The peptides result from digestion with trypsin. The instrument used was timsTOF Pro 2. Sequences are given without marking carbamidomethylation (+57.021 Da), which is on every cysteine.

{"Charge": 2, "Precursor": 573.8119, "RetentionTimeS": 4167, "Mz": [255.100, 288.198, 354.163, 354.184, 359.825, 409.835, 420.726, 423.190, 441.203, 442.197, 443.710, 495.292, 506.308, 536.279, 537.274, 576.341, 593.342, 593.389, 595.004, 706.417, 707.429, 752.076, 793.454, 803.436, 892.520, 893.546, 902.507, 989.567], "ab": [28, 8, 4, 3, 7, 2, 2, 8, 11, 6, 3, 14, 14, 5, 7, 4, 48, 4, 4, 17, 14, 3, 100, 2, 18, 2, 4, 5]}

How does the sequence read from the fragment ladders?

Precursor m/z 573.8119, charge 2+, neutral mass 1145.609 Da.

y ladder (C-terminus first), start = water + proton (19.018):
y2 288.198: +269.180 = perhaps L/I + R (order unknown)
y4 506.308: +218.110 = perhaps A + F (order unknown)
y5 593.342: +87.034 = S
y6 706.417: +113.075 = L/I
y7 793.454: +87.037 = S
y8 892.520: +99.066 = V
y9 989.567: +97.047 = P
Spacing between the final y ion and MH+: 157.05 = E with the terminal +27.99

The b ions, taken from the N-terminus, build up from a proton (1.007):
b? 255.100: +254.093 = an unread stretch
b? 354.163: +99.063 = V
b? 441.203: +87.040 = S

From these steps alone: [Formyl]-EPVSLS<gap 218.110><gap 269.180>. Mass does not tell L from I, so L stands for either.

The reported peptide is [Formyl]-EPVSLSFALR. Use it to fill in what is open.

218.110 Da is FA, whose residues add up to 218.106.
269.180 Da is LR, whose residues add up to 269.185.
The peptide's calculated mass is 1145.608 Da.

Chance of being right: 0.90
Explained peaks: 255.100 [b2]; 288.198 [y2]; 354.163 [b3]; 423.190 [b4-H2O]; 441.203 [b4]; 495.292 [y9^2+]; 506.308 [y4]; 536.279 [b5-H2O]; 593.342 [y5]; 706.417 [y6]; 793.454 [y7]; 892.520 [y8]; 989.567 [y9]